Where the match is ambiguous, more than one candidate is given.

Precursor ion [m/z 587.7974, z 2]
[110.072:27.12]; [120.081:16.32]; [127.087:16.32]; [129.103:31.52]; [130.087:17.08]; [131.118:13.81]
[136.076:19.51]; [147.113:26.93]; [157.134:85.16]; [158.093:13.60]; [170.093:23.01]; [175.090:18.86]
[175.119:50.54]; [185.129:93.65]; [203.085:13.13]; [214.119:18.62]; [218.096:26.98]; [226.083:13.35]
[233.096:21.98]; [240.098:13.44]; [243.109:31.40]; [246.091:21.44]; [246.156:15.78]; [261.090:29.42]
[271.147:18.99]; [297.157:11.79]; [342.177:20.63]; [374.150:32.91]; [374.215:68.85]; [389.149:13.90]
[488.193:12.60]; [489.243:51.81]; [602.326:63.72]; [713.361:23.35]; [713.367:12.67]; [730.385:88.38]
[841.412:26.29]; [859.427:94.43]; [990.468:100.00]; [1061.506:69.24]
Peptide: IAMEQLDQAR
Confidence: 0.99
Modifications: none
Monoisotopic mass: 1173.5812 Da
Explained intensity: 69%
Fragment annotation:
157.134,a2
158.093,y1-NH3
175.090,internal-AM-CO
175.119,y1
185.129,b2
203.085,internal-AM
233.096,internal-ME-CO
246.156,y2
261.090,internal-ME
374.215,y3
389.149,internal-MEQ
489.243,y4
602.326,y5
713.361,y6-NH3
730.385,y6
841.412,y7-H2O
859.427,y7
990.468,y8
1061.506,y9

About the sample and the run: Species listed for the study: Spodoptera frugiperda and Trichoplusia ni. enzyme=trypsin. These are deconvoluted peaks, so an ion of higher charge, the precursor included, can appear at its 1+ m/z.